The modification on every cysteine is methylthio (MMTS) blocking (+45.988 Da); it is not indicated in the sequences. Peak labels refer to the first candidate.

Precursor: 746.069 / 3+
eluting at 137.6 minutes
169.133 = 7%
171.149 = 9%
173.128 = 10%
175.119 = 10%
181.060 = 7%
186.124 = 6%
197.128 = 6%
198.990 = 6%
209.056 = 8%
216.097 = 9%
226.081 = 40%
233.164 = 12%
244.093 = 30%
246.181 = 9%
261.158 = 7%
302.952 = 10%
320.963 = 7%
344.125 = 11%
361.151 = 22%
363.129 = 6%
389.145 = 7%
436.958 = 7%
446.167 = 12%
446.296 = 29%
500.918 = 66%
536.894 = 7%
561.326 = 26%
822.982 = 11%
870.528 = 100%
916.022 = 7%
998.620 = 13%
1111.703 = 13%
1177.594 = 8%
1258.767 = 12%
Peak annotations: 246.181 y2 +VK, 446.296 y4 +SI, 561.326 y5 +N(+0.98), 870.528 y8 +PVI, 998.620 y9 +K, 1111.703 y10 +L, 1258.767 y11 +F, 822.982 y15 2+, 244.093 b2 +EN, 226.081 b2-H2O, 389.145 b3-H2O, 446.167 b4-H2O, 216.097 a2, 169.133 internal PV-CO, 197.128 internal PV, 233.164 internal FL-CO, 261.158 internal FL
Candidate peptides: {"ENYGQTADVFLKPVIN(+0.98)SIVK": "strong"}
Molecular formula: C102H162N24O32 | Calculated mass: 2235.1787 Da | Explained intensity: 63% | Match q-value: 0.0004 | Protein match: Phosphoglucomutase 1 (PGM1, P33401) | Observed mass: 2235.185 Da | Order not shown by the fragments: E1-N2, Y3-Q5, T6-V9, P13-I15, S17-I18, V19-K20

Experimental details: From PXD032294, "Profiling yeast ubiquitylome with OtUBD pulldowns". Organism(s): Saccharomyces cerevisiae. Experimental condition: material: whole cell lysate, affinity pulldown eluate; medium: YPD; time: mid-exponential phase. For digestion, trypsin was used. These spectra were measured on Q Exactive.